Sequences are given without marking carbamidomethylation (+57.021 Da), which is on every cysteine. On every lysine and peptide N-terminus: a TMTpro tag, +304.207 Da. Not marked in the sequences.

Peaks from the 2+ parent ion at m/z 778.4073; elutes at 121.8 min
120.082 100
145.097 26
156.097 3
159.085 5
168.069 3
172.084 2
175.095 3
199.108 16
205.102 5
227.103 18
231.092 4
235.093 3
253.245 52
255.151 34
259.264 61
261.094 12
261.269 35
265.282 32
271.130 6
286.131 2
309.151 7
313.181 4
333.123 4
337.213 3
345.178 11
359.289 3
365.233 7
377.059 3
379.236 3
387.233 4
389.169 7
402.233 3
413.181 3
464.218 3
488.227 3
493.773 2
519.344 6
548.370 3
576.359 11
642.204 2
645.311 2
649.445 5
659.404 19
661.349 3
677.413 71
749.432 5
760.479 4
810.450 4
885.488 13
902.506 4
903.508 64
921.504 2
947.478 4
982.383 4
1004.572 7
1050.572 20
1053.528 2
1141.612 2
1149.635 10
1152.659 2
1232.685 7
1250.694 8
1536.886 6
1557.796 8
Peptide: TLGTPEFVTATD, firm
Mods: only the fixed ones
Molecular formula: C63[13C]7H111N13[15N]2O24
Calculated mass: 1554.8102 Da
Observed mass: 1554.800 Da
Termini: one end was not made by the enzyme
Stretches of unproven order: T1-L2, P5-E6, T11-D12
Matched peaks: Imm-F 120.082, internal-TP 199.108, internal-PE 227.103, y2 235.093, y4-H2O 389.169, y5-H2O 488.227, b2 519.344, a3 548.370, b3 576.359, b4-H2O 659.404, b4 677.413, b6-H2O 885.488, b6 903.508, b7 1050.572, b8 1149.635, b9-H2O 1232.685, b9 1250.694

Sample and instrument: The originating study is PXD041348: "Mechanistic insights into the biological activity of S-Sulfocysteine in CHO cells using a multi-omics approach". Organism of origin: Cricetulus griseus. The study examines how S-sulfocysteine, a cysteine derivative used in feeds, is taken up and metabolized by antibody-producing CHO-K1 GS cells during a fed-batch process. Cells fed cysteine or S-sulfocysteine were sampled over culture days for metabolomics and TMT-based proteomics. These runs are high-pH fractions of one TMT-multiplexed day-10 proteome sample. Sample details: run type: fraction series; strain: CHO-K1 GS; material: cells; extract: tryptic peptides, high pH reversed-phase fraction; fraction: fraction 2. The peptides result from digestion with trypsin. The mass spectrometer used for acquisition was timsTOF Pro.